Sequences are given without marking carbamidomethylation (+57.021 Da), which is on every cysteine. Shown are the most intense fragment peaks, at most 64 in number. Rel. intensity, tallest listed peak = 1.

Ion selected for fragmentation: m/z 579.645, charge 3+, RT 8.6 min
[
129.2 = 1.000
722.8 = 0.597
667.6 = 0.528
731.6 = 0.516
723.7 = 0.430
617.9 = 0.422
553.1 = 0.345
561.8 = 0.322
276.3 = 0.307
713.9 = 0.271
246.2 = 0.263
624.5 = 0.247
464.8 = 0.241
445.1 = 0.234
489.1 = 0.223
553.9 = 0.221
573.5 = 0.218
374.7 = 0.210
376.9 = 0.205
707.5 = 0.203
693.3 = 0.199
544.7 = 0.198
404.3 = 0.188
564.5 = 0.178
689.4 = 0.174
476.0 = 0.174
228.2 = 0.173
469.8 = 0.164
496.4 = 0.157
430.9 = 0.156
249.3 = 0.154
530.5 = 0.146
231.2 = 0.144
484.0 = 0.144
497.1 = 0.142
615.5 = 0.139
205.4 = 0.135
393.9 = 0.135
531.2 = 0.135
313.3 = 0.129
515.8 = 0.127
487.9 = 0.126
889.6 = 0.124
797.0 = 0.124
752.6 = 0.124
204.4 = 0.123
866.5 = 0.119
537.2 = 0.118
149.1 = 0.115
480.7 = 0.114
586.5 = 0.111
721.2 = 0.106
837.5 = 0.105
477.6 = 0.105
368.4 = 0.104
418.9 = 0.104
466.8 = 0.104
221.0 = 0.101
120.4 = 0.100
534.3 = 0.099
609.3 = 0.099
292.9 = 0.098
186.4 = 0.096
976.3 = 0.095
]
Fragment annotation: 228.2 is y2-H2O; 246.2 is y2; 276.3 is b2; 376.9 is y6++; 404.3 is b3; 489.1 is y8++; 496.4 is y4; 553.1 is y9++; 617.9 is y10++; 624.5 is y5; 667.6 is y11++; 731.6 is y12++; 752.6 is y6; 889.6 is y7
Best candidate: FKQVEESHKQHLAR (secure)
PTMs: none
Molecular formula: C76H121N25O22
Calculated monoisotopic mass: 1735.9118 Da
Intensity explained: 30%
Bonds covered: 10 of 13
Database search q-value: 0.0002
Order not shown by the fragments: F1-K2, H11-L12, A13-R14

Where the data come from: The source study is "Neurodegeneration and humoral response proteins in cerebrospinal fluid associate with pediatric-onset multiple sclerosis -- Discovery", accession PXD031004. Origin (species): Homo sapiens. Conditions of this sample: material: cerebrospinal fluid; time: first demyelinating attack. Digestion protease: trypsin. Note that the instrument was Orbitrap Fusion. Fragment masses are of low resolution, good to about 0.5 m/z.